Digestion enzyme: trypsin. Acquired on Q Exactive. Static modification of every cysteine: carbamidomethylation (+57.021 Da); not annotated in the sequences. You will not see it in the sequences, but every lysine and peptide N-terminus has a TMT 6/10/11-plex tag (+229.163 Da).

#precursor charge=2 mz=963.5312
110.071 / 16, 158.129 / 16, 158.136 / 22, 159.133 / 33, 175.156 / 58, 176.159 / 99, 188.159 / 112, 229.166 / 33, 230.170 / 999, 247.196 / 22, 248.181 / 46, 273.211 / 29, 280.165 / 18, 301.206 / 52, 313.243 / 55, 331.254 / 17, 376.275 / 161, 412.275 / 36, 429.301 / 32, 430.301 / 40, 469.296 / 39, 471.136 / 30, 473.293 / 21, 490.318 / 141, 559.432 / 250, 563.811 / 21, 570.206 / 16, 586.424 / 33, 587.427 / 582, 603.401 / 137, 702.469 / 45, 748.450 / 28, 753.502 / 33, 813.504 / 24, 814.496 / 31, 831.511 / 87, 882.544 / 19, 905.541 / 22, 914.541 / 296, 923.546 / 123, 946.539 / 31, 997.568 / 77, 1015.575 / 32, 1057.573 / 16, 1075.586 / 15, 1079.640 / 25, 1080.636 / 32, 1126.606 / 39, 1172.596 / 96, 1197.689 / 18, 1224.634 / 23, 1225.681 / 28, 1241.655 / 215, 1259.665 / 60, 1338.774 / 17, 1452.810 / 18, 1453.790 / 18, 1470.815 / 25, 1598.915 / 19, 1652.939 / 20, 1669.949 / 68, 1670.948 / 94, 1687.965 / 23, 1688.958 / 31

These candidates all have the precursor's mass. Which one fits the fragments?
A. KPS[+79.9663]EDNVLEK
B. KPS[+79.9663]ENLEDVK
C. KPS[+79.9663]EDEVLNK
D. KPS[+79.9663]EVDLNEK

Option C. Matches (b and y ions) = 5 for A, 4 for B, 8 for C and 4 for D.

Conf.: 99%
Ion assignments: 230.170 tag ion, 587.427 b1, 914.541 p-H3PO4++, 559.432 a1, 1241.655 y9-H3PO4, 376.275 y1, 490.318 y2, 603.401 y3, 831.511 y5, 997.568 b5-H3PO4, 702.469 y4, 1126.606 b6-H3PO4, 753.502 b3-H3PO4, 946.539 y6, 1225.681 b7-H3PO4, 813.504 y5-H2O, 473.293 y2-NH3, 563.811 b6-H3PO4++, 882.544 b4-H3PO4, 1452.810 b9-H3PO4, 1338.774 b8-H3PO4, 1057.573 y7-H2O, 1075.586 y7